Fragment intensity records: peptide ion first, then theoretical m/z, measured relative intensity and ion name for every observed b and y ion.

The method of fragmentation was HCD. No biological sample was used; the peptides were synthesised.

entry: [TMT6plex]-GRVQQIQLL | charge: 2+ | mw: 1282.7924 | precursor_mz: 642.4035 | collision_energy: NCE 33
#	mass	norm. int. [%]	assignment
1	132.102	5	y1
2	245.186	7	y2
3	335.714	3	b4^2+
4	373.245	2	y3
5	399.743	9	b5^2+
6	443.293	2	b2
7	456.285	13	b6^2+
8	520.314	100	b7^2+
9	542.361	1	b3
10	576.856	48	b8^2+
11	670.420	3	b4
12	798.478	3	b5
13	911.562	7	b6
14	1039.621	8	b7
END

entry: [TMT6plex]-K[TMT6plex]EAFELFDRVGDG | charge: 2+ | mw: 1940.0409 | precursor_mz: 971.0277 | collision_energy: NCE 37
#	mass	norm. int. [%]	assignment
1	191.066	6	y2
2	248.088	1	y3
3	347.156	4	y4
4	503.257	100	y5
5	587.428	33	b1
6	588.855	32	b6^2+
7	618.284	5	y6
8	662.389	9	b7^2+
9	716.471	23	b2
10	719.903	34	b8^2+
11	765.353	6	y7
12	787.508	11	b3
13	797.953	13	b9^2+
14	875.998	3	b11^2+
15	878.437	20	y8
16	933.512	55	b12^2+
17	934.576	9	b4
18	1007.479	3	y9
19	1063.619	21	b5
20	1154.548	5	y10
21	1176.703	8	b6
22	1225.585	14	y11
23	1323.771	5	b7
24	1354.627	8	y12
25	1438.798	15	b8
END

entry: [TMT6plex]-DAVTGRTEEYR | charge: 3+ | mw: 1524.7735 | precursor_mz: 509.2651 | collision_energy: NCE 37
#	mass	norm. int. [%]	assignment
1	175.119	42	y1
2	338.182	100	y2
3	345.197	31	b1
4	415.240	14	b6^2+
5	416.234	66	b2
6	427.212	1	y6^2+
7	455.723	3	y7^2+
8	465.764	3	b7^2+
9	467.225	18	y3
10	506.246	4	y8^2+
11	515.303	49	b3
12	530.285	24	b8^2+
13	555.781	2	y9^2+
14	591.299	28	y10^2+
15	594.807	48	b9^2+
16	596.267	14	y4
17	616.350	9	b4
18	673.372	6	b5
19	676.338	8	b10^2+
20	697.315	23	y5
END

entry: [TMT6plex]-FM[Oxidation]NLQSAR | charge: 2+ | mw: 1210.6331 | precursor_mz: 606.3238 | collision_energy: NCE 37
#	mass	norm. int. [%]	assignment
1	175.119	7	y1
2	377.239	3	b1
3	574.331	100	y5
4	638.317	2	b3
5	688.374	2	y6
END

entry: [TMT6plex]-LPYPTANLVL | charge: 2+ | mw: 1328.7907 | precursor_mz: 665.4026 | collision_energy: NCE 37
#	mass	norm. int. [%]	assignment
1	132.102	3	y1
2	231.170	12	y2
3	343.254	32	b1
4	344.254	5	y3
5	440.307	6	b2
6	603.370	100	b3
7	801.471	14	b5
8	872.508	21	b6
9	986.551	50	b7
10	987.551	31	y9
11	1099.635	6	b8
END

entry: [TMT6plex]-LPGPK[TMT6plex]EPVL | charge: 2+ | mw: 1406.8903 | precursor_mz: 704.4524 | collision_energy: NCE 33
#	mass	norm. int. [%]	assignment
1	231.170	2	y2
2	328.223	4	y3
3	343.254	100	b1
4	440.307	2	b2
5	456.292	1	y6^2+
6	476.323	4	b5^2+
7	484.803	1	y7^2+
8	497.328	3	b3
9	533.329	50	y8^2+
10	540.845	27	b6^2+
11	589.371	4	b7^2+
12	638.905	20	b8^2+
13	911.576	4	y6
14	968.598	3	y7
15	1065.651	43	y8
16	1080.682	1	b6
END

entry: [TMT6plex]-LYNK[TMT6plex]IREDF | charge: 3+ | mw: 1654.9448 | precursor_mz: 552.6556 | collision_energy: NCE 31
#	mass	norm. int. [%]	assignment
1	166.086	25	y1
2	281.113	12	y2
3	343.254	25	b1
4	489.313	100	b4^2+
5	506.318	12	b2
6	545.855	100	b5^2+
7	657.356	38	y8^2+
END

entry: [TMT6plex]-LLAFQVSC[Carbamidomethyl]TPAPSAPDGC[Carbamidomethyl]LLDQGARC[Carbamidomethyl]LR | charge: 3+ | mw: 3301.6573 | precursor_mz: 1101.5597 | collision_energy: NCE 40
#	mass	norm. int. [%]	assignment
1	175.119	35	y1
2	288.203	8	y2
3	343.254	66	b1
4	366.700	4	y6^2+
5	430.730	90	y7^2+
6	448.234	13	y3
7	456.338	61	b2
8	488.243	5	y8^2+
9	527.375	86	b3
10	604.335	2	y4
11	674.444	56	b4
12	709.853	81	y12^2+
13	732.393	3	y6
14	802.502	100	b5
15	815.893	8	y14^2+
16	851.412	3	y15^2+
17	860.452	39	y7
18	901.571	37	b6
19	943.454	11	y17^2+
20	975.479	4	y8
21	988.603	18	b7
22	1027.499	14	y19^2+
23	1078.023	4	y20^2+
24	1148.634	11	b8
25	1249.681	13	b9
26	1417.771	5	b11
27	1418.699	11	y12
END

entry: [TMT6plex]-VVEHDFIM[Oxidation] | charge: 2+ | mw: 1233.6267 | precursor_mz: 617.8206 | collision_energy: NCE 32
#	mass	norm. int. [%]	assignment
1	166.053	9	y1
2	279.137	8	y2
3	329.239	2	b1
4	347.708	8	b4^2+
5	405.221	100	b5^2+
6	428.307	3	b2
7	478.756	41	b6^2+
8	535.298	5	b7^2+
9	557.350	12	b3
10	694.409	5	b4
11	809.435	19	b5
12	956.504	9	b6
13	1069.588	2	b7
END

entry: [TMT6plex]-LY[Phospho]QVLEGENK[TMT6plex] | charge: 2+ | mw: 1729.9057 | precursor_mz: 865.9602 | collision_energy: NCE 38
#	mass	norm. int. [%]	assignment
1	343.254	94	b1
2	376.276	100	y1
3	490.319	63	y2
4	586.284	45	b2
5	619.361	18	y3
6	676.383	91	y4
7	714.343	85	b3
8	805.425	51	y5
9	813.411	77	b4
10	918.509	59	y6
11	926.495	52	b5
12	1017.578	22	y7
13	1055.538	36	b6
14	1112.559	7	b7
15	1145.636	14	y8
16	1241.602	12	b8
17	1355.645	8	b9
18	1388.666	9	y9
END

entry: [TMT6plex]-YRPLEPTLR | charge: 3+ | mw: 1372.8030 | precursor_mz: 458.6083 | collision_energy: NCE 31
#	mass	norm. int. [%]	assignment
1	175.119	67	y1
2	243.655	16	y4^2+
3	275.171	34	b2^2+
4	288.203	4	y2
5	380.239	6	b4^2+
6	389.251	8	y3
7	393.234	7	b1
8	413.245	5	y7^2+
9	444.761	55	b5^2+
10	486.303	100	y4
11	493.287	7	b6^2+
12	543.811	63	b7^2+
13	549.335	5	b2
14	600.353	39	b8^2+
15	615.346	23	y5
16	728.430	5	y6
17	825.483	29	y7
18	888.514	2	b5
19	1086.615	6	b7
END

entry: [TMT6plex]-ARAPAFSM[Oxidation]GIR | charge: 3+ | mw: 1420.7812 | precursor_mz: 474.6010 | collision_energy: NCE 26
#	mass	norm. int. [%]	assignment
1	175.119	100	y1
2	229.158	33	b2^2+
3	264.676	38	b3^2+
4	288.203	8	y2
5	290.150	7	y5^2+
6	345.224	12	y3
7	348.721	11	b5^2+
8	363.684	8	y6^2+
9	422.256	12	b6^2+
10	465.772	15	b7^2+
11	492.260	10	y4
12	539.289	18	b8^2+
13	567.800	60	b9^2+
14	579.292	25	y5
15	624.342	67	b10^2+
16	726.360	23	y6
17	797.397	9	y7
18	894.450	19	y8
19	965.487	5	y9
END